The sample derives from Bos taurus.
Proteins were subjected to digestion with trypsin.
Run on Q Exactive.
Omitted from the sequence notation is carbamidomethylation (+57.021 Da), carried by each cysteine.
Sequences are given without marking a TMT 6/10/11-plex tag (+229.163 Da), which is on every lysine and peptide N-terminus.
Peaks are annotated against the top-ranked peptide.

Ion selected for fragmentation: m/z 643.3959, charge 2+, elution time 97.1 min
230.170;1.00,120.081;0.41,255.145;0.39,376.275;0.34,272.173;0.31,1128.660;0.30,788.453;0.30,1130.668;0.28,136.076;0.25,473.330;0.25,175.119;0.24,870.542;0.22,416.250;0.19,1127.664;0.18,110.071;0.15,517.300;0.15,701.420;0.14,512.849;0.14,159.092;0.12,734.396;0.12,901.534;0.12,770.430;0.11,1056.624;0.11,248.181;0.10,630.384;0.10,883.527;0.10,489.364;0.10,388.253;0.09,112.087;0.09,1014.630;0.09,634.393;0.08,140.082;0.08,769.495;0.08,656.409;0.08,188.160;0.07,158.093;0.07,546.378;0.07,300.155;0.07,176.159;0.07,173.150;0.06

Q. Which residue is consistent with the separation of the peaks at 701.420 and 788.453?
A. Peak-to-peak difference 87.033; matches serine (S), residue mass 87.032.

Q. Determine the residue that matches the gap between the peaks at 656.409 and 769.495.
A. Between the peaks lies a gap of 113.086, matching leucine or isoleucine (L/I), for which the residue mass is 113.084.

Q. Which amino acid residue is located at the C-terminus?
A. R = arginine.

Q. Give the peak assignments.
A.
m/z 175.119: y1 +R
m/z 272.173: y2 +P
m/z 656.409: y6
m/z 769.495: y7 +I
m/z 870.542: y8 +T
m/z 416.250: b1 +W
m/z 517.300: b2 +T
m/z 630.384: b3 +I
m/z 701.420: b4 +A
m/z 788.453: b5 +S
m/z 901.534: b6 +L
m/z 1014.630: b7 +I
m/z 158.093: y1-NH3
m/z 255.145: y2-NH3
m/z 883.527: b6-H2O
m/z 388.253: a1
m/z 634.393: precursor-H2O++
m/z 112.087: imm R-NH3
m/z 159.092: imm W
m/z 230.170: intact tag

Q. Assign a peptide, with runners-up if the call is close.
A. WTIASLIPR [99%]